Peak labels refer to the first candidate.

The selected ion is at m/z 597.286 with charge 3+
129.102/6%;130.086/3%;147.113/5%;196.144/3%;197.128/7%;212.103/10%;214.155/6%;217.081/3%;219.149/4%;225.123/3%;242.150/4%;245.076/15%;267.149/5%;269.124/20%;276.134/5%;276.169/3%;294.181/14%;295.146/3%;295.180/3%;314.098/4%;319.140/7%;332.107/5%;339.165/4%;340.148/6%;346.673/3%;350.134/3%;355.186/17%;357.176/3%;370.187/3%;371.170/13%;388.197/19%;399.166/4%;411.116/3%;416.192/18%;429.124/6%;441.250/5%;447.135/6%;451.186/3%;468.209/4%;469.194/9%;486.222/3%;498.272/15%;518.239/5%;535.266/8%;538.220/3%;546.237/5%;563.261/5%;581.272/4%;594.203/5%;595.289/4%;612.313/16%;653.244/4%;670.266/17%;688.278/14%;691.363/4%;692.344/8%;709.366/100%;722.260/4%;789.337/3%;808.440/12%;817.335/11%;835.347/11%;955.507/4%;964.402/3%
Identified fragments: y1 (147.113), y2 (294.181), y3 (441.250), y4 (498.272), y5 (612.313), y6 (709.366), y6^2+ (355.186), y7 (808.440), y8 (955.507), b2 (242.150), b3 (357.176), b4 (486.222), b6 (688.278), b7 (835.347), y1-H2O (129.102), y1-NH3 (130.086), y2-H2O (276.169), y5-NH3 (595.289), y6-NH3 (692.344), y6-NH3^2+ (346.673), b2-NH3 (225.123), b3-H2O (339.165), b3-NH3 (340.148), b4-H2O (468.209), b4-NH3 (469.194), b6-H2O (670.266), b7-H2O (817.335), b8-H2O (964.402), a2 (214.155), int VP (197.128), int PN (212.103), int ES (217.081), int DE (245.076), int FF-CO (267.149), int PNG (269.124), int FF (295.146), int DES-H2O (314.098), int NGF (319.140), int DES (332.107), int SDF (350.134), int PNGF (416.192), int DESD (447.135), int PNGFF (563.261)
Rank 1: QIDESDFFVPNGFFK (confidence 99%)
Mods: none
Chemical formula: C85H116N18O25
Calculated mass: 1788.8359 Da
Intensity explained: 80%
Cleavages seen: 12 of 14
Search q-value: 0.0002
Source protein: Larval serum protein 1 gamma chain (Lsp1gamma, P11997)
Location: 728-742
Taxon: Drosophila melanogaster

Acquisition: Species of origin: Drosophila melanogaster. Peptides were generated by digestion with trypsin. The measurements used Q Exactive as the mass spectrometer and HCD for fragmentation.